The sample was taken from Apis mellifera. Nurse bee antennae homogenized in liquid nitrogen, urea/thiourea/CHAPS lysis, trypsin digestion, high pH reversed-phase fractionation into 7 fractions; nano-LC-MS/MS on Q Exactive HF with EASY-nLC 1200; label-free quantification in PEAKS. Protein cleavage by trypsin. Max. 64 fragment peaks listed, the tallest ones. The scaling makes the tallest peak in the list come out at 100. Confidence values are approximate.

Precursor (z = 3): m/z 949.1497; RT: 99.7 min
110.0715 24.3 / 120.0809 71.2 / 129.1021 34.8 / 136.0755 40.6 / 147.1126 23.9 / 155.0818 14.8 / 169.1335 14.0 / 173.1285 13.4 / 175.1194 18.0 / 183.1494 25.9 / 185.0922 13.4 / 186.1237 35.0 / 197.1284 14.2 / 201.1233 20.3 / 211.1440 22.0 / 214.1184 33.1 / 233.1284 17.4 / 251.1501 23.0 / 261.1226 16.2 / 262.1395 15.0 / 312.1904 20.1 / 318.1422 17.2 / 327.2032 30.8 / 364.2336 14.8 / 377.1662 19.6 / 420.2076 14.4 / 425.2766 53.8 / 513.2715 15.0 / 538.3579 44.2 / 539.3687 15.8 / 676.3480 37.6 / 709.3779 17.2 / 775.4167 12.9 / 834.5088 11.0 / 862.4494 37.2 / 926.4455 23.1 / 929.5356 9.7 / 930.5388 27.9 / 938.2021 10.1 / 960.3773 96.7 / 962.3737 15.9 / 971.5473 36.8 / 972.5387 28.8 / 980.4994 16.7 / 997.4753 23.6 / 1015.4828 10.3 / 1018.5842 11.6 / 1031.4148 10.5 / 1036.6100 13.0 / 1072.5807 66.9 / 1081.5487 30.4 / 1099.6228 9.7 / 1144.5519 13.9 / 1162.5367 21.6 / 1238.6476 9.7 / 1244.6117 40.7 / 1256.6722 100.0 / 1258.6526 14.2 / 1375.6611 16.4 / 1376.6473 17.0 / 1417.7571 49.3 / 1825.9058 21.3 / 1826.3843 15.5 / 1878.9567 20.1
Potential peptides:
1) LHLAGTDYGSFLANEPSPLSVSVIDDK (high, 90%)
PTMs: none | Formula: C127H197N31O43 | Error: +3.2 ppm | Explained intensity: 34% | Cleavages seen: 11 of 26 | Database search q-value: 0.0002 | Order not fixed by the main ion series: L1-H2, A4-S10, F11-E15, P16-S17, P18-L19, S22-I24
What each peak is: 110.0715 = immonium H, 120.0809 = immonium F, 129.1021 = y1-H2O, 136.0755 = immonium Y, 147.1126 = y1, 251.1501 = b2, 262.1395 = y2, 364.2336 = b3, 377.1662 = y3, 676.3480 = y6, 775.4167 = y7, 862.4494 = y8, 997.4753 = b10-H2O, 1015.4828 = b10, 1072.5807 = y10, 1256.6722 = y12